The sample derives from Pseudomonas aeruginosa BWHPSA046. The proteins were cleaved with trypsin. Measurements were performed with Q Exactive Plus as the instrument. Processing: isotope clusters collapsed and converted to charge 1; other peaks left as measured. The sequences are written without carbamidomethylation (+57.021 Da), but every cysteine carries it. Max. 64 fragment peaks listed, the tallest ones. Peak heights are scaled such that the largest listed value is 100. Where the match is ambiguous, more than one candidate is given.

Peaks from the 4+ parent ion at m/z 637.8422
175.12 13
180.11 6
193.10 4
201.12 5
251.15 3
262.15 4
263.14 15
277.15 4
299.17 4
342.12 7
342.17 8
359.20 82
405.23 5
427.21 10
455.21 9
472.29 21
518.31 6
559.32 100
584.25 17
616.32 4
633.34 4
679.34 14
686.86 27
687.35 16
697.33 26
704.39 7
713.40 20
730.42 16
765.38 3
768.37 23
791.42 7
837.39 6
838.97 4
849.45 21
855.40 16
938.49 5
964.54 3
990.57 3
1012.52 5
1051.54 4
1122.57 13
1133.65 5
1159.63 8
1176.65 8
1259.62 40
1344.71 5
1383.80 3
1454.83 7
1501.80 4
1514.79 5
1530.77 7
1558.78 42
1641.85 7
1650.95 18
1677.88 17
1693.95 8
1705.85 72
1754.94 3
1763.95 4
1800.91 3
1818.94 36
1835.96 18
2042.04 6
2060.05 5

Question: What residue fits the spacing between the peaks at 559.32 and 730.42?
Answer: Measured gap 171.10 versus residue mass 171.10: a match to lysine (K) with carbamylation.

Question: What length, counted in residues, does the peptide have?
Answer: It has 22 residues.

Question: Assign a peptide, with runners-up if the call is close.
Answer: M(ox)GHIELASPVAHIWFLK(carb)SLPSR (0.90)

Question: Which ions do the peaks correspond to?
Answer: 175.12 (y1+), 180.11 (y3++), 201.12 (SL internal), 251.15 (HI internal), 262.15 (y2+), 342.12 (b3+), 342.17 (y3-NH3+), 359.20 (y3+), 405.23 (PVAH internal), 427.21 (a4+), 455.21 (b4+), 472.29 (y4+), 518.31 (PVAHI internal), 559.32 (y5+), 584.25 (b5+), 633.34 (prec-H2O++++), 686.86 (b13++), 697.33 (b6+), 704.39 (PVAHIW internal), 713.40 (y6-NH3+), 730.42 (y6+), 768.37 (b7+), 837.39 (b8-H2O+), 838.97 (y14-NH3++), 855.40 (b8+), 990.57 (y8+), 1122.57 (b11+), 1159.63 (y9-NH3+), 1176.65 (y9+), 1259.62 (b12+), 1558.78 (b14+), 1641.85 (b15-CH4SO+), 1693.95 (y14+), 1705.85 (b15+), 1754.94 (b16-CH4SO+), 1763.95 (y15-NH3+), 1818.94 (b16+), 2060.05 (b18-NH3+)

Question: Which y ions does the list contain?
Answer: y1, y2, y3, y4, y5, y6, y8, y9 and y14.

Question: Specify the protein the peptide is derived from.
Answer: DNA-directed RNA polymerase subunit beta' (rpoC, Q9HWC9), residues 102 to 123.

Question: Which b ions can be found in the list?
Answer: b3, b4, b5, b6, b7, b8, b11, b12, b13, b14, b15 and b16.